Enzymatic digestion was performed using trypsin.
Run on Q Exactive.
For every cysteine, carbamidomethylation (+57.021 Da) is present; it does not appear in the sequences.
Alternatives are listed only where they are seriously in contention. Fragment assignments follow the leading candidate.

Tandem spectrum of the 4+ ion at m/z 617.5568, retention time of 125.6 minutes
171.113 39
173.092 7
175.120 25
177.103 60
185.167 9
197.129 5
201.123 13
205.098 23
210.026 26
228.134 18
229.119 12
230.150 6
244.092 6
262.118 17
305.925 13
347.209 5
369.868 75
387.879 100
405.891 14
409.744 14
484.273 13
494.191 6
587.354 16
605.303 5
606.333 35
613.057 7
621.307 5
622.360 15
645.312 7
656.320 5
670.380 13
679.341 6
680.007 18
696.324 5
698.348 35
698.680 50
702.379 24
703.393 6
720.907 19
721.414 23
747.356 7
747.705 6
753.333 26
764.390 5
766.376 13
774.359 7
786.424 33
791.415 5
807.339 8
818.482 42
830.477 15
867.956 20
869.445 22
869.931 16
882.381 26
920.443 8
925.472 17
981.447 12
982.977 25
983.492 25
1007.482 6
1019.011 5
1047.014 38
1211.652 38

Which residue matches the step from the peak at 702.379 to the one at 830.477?
That is a gap of 128.098, so it matches lysine (K) (residue mass 128.095).

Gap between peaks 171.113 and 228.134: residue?
The interval measures 57.021 and matches glycine (G), residue mass 57.021.

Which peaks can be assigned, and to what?
171.11 -> b2, 175.12 -> y1, 228.13 -> b3, 244.09 -> int. GAD, 262.12 -> int. GFG, 484.27 -> y8^2, 587.35 -> y5, 606.33 -> y10^2, 613.06 -> p-H2O^4, 670.38 -> y11^2, 679.34 -> y17^3, 698.35 -> y18^3, 698.68 -> y18^3 13C, 702.38 -> y6, 720.91 -> y12^2, 721.41 -> y12^2 13C, 766.38 -> y20^3, 786.42 -> y13^2, 830.48 -> y7, 867.96 -> y14^2, 925.47 -> y15^2, 982.98 -> y16^2, 1047.01 -> y18^2, 1211.65 -> y10

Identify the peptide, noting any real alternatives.
GLGFGADDYMTKPFHKDELVAR - confident